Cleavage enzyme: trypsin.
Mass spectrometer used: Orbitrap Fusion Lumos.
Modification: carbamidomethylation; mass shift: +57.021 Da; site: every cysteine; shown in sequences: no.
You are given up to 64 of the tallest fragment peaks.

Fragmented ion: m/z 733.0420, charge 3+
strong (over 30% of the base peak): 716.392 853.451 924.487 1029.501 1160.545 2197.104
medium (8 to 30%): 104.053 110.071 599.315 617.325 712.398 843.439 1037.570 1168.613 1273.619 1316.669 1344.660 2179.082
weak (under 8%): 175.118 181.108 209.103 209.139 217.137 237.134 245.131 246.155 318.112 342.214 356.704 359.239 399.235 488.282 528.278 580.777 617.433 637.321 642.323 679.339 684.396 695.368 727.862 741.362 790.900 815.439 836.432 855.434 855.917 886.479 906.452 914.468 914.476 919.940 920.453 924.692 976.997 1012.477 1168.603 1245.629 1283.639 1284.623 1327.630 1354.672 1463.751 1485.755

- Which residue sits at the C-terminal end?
  Arginine, written R.

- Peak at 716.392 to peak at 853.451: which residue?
  The separation is 137.059, consistent with histidine (H) at residue mass 137.059.

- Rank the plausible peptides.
  RLEEALMADMLAHVEELAR (99%)

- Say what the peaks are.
  104.053 imm. M, 110.071 imm. H, 175.118 y1, 181.108 internal AH-CO, 209.103 internal AH, 209.139 internal HV-CO, 217.137 internal LM-CO, 237.134 internal HV, 245.131 internal LM, 246.155 y2, 318.112 internal MAD, 342.214 y3-NH3, 356.704 b6^2, 359.239 y3, 399.235 b3, 488.282 y4, 528.278 b4, 580.777 b10^2, 599.315 b5, 617.325 y5, 637.321 b11^2, 642.323 y11^2, 695.368 b6-NH3, 712.398 b6, 716.392 y6, 741.362 b13^2, 790.900 b14^2, 815.439 a7, 836.432 y7-NH3, 843.439 b7, 853.451 y7, 886.479 a8, 914.476 b8, 919.940 b16^2, 924.487 y8, 1012.477 b9-NH3, 1029.501 b9, 1037.570 y9, 1160.545 b10, 1168.613 y10, 1245.629 a11, 1273.619 b11, 1283.639 y11, 1316.669 a12, 1327.630 b12-NH3, 1344.660 b12, 1354.672 y12, 2197.104 precursor

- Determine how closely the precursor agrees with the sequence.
  The calculated m/z is 733.0416, so the error is +0.5 ppm.

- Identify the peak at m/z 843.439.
  m/z 843.439 is due to b7, that is, the first 7 residues (RLEEALM), charge 1+.